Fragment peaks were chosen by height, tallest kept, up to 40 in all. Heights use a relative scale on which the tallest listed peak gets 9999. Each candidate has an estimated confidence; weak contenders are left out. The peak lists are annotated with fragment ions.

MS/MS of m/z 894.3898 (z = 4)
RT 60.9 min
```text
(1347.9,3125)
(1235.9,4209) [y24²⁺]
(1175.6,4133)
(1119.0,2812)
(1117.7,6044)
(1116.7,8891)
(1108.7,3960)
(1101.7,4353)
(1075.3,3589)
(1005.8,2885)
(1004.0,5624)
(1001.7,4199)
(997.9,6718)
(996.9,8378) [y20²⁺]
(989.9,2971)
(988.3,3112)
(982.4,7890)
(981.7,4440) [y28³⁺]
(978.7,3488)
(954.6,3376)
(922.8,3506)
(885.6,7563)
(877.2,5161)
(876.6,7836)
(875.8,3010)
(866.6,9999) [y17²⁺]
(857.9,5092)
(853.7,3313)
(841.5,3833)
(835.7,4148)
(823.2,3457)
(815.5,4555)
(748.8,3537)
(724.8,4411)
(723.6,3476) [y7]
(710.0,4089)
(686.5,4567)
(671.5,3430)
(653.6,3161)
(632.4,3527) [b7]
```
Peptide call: QGSGSSQPM[+15.9949]EVQEGYGFGSGDDPYSSAEPHVSGVK isolated at M+1, probability 55%
Neutral mass: 3573.530 Da (M+1 peak)

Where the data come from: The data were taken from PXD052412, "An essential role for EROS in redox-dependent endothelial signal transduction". Sample: Homo sapiens. Conditions of this sample: strain: HUVEC; material: cells. Peptides were generated by digestion with trypsin. Spectra were acquired by CID fragmentation; the instrument was LTQ Orbitrap Elite. Fragments were measured at unit resolution, so match them within 0.5 m/z.